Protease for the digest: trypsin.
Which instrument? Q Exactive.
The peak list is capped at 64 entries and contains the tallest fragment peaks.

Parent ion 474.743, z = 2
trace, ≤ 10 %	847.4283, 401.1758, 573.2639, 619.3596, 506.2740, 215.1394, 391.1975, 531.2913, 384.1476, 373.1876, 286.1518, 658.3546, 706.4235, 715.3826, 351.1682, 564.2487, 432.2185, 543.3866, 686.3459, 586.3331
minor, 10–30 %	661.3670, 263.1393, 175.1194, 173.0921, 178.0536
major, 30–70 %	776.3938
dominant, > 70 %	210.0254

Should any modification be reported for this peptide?
Nope.

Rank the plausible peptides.
TADERLPF
Reliability: 99%

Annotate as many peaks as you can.
173.09 -> b2 | 263.14 -> y2 | 401.18 -> int(DER) | 573.26 -> b5 | 658.35 -> a6 | 661.37 -> y5 | 686.35 -> b6 | 776.39 -> y6 | 847.43 -> y7

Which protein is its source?
Complement C5 isoform X1 (c5, A0A1S3PRG9), residues 441 to 448.